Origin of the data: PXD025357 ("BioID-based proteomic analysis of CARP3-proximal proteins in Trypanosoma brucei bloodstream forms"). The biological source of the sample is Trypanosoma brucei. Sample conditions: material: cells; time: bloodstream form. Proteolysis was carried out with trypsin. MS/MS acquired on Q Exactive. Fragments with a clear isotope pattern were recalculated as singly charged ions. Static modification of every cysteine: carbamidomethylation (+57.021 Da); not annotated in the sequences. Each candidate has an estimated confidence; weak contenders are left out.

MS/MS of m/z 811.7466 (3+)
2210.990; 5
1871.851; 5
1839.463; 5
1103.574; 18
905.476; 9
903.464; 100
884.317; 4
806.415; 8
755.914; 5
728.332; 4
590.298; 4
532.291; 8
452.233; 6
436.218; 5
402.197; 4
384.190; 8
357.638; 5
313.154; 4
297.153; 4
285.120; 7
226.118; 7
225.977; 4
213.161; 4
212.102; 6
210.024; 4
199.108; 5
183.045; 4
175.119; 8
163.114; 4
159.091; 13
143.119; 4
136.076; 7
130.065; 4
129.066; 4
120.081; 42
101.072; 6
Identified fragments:
| m/z | ion |
|---|---|
| 175.12 | y1 |
| 806.42 | y7 |
| 903.46 | y8 |
| 452.23 | y8^2 |
| 1103.57 | y10 |
| 129.07 | b2 |
| 402.20 | b5 |
| 285.12 | b4-H2O |
| 384.19 | b5-H2O |
| 101.07 | a2 |
| 226.12 | internal PGA |
| 120.08 | immonium F |
Call: GASSVPGALTMGMGISLPFEAGLNR
Chance of being right: 0.90
PTMs: none
Theoretical neutral mass: 2432.2192 Da
Residues whose order the peaks leave open: G1-A2, S3-V5, P6-I15, S16-L17, F19-N24